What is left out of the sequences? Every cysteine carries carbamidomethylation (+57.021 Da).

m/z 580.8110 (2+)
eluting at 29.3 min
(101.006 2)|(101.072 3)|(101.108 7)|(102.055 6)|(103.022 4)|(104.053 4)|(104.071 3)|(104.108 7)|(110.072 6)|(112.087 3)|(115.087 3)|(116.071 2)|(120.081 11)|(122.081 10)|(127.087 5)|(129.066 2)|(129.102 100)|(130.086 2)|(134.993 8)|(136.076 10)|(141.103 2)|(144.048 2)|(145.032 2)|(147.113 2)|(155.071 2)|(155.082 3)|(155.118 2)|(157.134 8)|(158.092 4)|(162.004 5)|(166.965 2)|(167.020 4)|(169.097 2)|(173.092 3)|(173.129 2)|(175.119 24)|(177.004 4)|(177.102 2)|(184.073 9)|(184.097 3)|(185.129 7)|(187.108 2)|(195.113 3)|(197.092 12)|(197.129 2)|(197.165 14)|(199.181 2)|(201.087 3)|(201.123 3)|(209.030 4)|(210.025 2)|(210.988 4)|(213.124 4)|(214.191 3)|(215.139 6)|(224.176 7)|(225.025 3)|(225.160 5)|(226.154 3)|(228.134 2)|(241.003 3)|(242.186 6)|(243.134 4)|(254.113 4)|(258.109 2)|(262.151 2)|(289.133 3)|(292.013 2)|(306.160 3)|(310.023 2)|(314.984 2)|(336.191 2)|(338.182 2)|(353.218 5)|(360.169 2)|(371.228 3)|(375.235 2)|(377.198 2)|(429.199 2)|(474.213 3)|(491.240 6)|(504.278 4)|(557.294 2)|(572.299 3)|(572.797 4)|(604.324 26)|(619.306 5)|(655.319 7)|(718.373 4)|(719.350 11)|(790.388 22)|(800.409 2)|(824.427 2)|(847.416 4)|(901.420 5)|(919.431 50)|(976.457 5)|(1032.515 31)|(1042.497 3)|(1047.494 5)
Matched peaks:
- y1, 175.119
- y2, 306.160
- y3, 377.198
- y4, 491.240
- y5, 604.324
- y6, 719.350
- y7, 790.388
- y8, 919.431
- y9, 1032.515
- b2, 242.186
- b3, 371.228
- b5, 557.294
- y1-17, 158.092
- y2-17, 289.133
- y3-17, 360.169
- y4-17, 474.213
- y8-18, 901.420
- b2-18, 224.176
- b2-17, 225.160
- b3-18, 353.218
- a1, 101.108
- a2, 214.191
- p-17(2+), 572.299
- LEAD internal, 429.199
- Imm-E, 102.055
- Imm-M, 104.053
- Imm-R-17, 112.087
- p-17(2+) isotope, 572.797
Putative peptide: KLEADINAMR
Reliability: 0.99
Other candidates: nothing close
Calculated mass: 1159.6019 Da; Precursor error: +4.7 ppm; Bonds covered: 9 of 9; Neutral mass: 1159.607 Da; Order taken from the database: none

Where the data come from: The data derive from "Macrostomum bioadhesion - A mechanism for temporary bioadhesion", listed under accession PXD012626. Derived from Macrostomum lignano. Recorded for this sample: strain: DV1. Cleavage enzyme: trypsin. Run on Q Exactive, fragmented with HCD.